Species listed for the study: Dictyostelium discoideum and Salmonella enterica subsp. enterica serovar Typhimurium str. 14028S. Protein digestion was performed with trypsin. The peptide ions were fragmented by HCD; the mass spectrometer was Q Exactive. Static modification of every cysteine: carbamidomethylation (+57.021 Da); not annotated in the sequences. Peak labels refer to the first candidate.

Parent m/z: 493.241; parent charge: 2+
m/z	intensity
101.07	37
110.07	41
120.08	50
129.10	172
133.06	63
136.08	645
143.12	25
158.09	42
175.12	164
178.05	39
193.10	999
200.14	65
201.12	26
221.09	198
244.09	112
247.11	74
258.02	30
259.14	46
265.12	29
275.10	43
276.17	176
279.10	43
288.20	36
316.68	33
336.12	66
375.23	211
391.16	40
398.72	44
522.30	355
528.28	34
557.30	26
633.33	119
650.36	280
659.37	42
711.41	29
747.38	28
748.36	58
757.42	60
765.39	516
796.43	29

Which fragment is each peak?
175.12 (y1), 276.17 (y2), 375.23 (y3), 522.30 (y4), 650.36 (y5), 765.39 (y6), 221.09 (b2), 336.12 (b3), 158.09 (y1-NH3), 259.14 (y2-NH3), 633.33 (y5-NH3), 316.68 (y5-H2O^2), 747.38 (y6-H2O), 748.36 (y6-NH3), 193.10 (a2), 201.12 (internal VT), 244.09 (internal DQ), 279.10 (internal YD), 391.16 (internal DQF), 101.07 (Imm-Q), 120.08 (Imm-F), 136.08 (Imm-Y)

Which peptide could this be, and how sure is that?
GYDQFVTR
How sure: firm, 99%
Other possibilities: none close